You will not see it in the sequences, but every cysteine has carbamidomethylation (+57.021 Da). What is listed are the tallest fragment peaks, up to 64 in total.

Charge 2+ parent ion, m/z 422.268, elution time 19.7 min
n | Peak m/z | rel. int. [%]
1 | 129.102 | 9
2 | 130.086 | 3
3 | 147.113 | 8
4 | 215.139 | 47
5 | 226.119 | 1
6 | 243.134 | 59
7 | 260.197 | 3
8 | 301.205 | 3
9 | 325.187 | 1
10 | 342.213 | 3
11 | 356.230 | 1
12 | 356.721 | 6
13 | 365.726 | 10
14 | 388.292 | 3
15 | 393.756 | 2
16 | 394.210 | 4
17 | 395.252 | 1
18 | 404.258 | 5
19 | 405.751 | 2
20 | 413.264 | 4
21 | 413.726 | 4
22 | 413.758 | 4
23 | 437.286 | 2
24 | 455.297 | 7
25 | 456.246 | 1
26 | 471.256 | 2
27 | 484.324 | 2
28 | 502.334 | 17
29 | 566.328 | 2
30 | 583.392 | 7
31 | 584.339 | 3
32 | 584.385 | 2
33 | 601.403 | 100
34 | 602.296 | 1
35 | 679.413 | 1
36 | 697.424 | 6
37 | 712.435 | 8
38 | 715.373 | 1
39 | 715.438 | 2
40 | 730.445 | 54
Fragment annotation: 147.113 -> y1 +K | 260.197 -> y2 +L | 388.292 -> y3 +K | 502.334 -> y4 +N | 601.403 -> y5 +V | 301.205 -> y5++ | 730.445 -> y6 +E | 365.726 -> y6++ | 243.134 -> b2 +IE | 456.246 -> b4 +VN | 584.339 -> b5 +K | 697.424 -> b6 +L | 129.102 -> y1-H2O | 130.086 -> y1-NH3 | 484.324 -> y4-H2O | 712.435 -> y6-H2O | 356.721 -> y6-H2O++ | 566.328 -> b5-H2O | 679.413 -> b6-H2O | 215.139 -> a2 | 413.264 -> precursor-H2O++ | 413.758 -> precursor-NH3++ | 342.213 -> internal VNK | 356.230 -> internal NKL | 455.297 -> internal VNKL | 471.256 -> internal EVNK
Rank 1: IEVNKLK (secure, 99%)
Elemental formula: C38H70N10O11 | Neutral mass: 842.521 Da | Residues whose order the peaks leave open: none

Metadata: Sample details: run type: standard. How were the ions fragmented? By HCD. Origin: chemical peptide synthesis.